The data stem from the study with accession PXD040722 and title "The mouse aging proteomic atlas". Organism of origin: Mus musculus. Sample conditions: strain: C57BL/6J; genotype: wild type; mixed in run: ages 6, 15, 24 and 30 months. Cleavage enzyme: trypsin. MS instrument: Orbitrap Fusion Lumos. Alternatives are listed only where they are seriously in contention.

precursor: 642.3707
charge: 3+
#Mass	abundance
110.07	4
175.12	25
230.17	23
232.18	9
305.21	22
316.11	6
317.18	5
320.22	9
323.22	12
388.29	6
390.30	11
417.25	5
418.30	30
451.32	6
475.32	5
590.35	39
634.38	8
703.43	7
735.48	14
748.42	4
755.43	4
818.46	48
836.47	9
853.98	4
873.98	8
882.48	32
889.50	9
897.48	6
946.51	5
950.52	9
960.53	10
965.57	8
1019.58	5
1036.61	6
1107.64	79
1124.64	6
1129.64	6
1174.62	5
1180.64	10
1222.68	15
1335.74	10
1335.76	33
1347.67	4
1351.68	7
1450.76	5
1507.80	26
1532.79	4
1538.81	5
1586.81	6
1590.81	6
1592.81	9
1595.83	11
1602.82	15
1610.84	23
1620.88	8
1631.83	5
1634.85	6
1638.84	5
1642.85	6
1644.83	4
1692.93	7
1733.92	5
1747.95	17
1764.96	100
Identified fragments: 1107.64 y7, 818.46 b5, 590.35 b3, 1335.76 y9, 418.30 b1, 1507.80 y11, 175.12 y1, 305.21 intact tag, 1222.68 y8, 735.48 y3, 390.30 a1, 960.53 b7, 889.50 b6, 965.57 y5, 703.43 b4, 1036.61 y6, 475.32 b2, 1019.58 y6-NH3
Suggested sequence: (+304.21)-LGDIDAATEQK(+304.21)R
Posterior probability: 99%
Could also be: none
Chemical formula: C70[13C]14H143N19[15N]4O27
Calculated mass: 1924.0875 Da
Error: +1.4 ppm
Matched intensity: 46%
Bond coverage: 9 of 11
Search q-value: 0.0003
Source protein: Oxysterol-binding protein-related protein 10 (Osbpl10, S4R1M9)
Residues: 713-724
Protein's organism: Mus musculus